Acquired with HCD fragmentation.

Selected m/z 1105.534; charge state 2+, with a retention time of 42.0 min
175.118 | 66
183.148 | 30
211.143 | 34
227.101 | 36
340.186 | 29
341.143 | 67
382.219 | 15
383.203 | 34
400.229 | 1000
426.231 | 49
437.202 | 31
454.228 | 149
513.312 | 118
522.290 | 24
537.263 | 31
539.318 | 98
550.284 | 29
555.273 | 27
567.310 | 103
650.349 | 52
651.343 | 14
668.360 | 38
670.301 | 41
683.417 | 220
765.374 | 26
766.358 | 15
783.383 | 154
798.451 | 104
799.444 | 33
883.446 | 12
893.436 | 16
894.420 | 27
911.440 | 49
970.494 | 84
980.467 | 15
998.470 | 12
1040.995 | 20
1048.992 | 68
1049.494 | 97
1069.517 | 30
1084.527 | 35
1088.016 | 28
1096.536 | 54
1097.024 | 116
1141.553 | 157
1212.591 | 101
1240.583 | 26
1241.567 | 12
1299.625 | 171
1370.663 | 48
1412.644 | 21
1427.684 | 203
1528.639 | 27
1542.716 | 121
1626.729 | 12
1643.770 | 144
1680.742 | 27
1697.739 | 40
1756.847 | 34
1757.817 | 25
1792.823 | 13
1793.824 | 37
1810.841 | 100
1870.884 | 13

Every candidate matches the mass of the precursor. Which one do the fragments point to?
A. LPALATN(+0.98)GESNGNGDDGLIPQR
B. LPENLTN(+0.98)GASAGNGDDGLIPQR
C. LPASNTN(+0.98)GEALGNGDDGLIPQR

B - LPENLTN(+0.98)GASAGNGDDGLIPQR. How many b and y ions does each candidate match? 15 for A, 29 for B and 15 for C.

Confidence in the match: 99%
Fragment annotation: 175.118 -> y1; 183.148 -> a2; 211.143 -> b2; 227.101 -> PE internal; 340.186 -> b3; 341.143 -> PEN internal; 382.219 -> y3-18; 383.203 -> y3-17; 400.229 -> y3; 426.231 -> a4; 437.202 -> b4-17; 454.228 -> b4; 513.312 -> y4; 539.318 -> a5; 550.284 -> b5-17; 555.273 -> PENLT internal; 567.310 -> b5; 650.349 -> b6-18; 668.360 -> b6; 670.301 -> PENLTN(+0.98) internal; 683.417 -> y6; 765.374 -> b7-18; 766.358 -> b7-17; 783.383 -> b7; 798.451 -> y7; 883.446 -> a9; 893.436 -> b9-18; 894.420 -> b9-17; 911.440 -> b9; 970.494 -> y9; 980.467 -> b10-18; 998.470 -> b10; 1048.992 -> y21^2+; 1049.494 -> y21^2+ isotope; 1069.517 -> b11; 1084.527 -> y10; 1096.536 -> precursor-18^2+; 1097.024 -> precursor-17^2+; 1141.553 -> y11; 1212.591 -> y12; 1240.583 -> b13; 1299.625 -> y13; 1370.663 -> y14; 1427.684 -> y15; 1542.716 -> y16; 1626.729 -> y17-17; 1643.770 -> y17; 1680.742 -> b18-17; 1697.739 -> b18; 1756.847 -> y18; 1792.823 -> b19-18; 1793.824 -> b19-17; 1810.841 -> b19; 1870.884 -> y19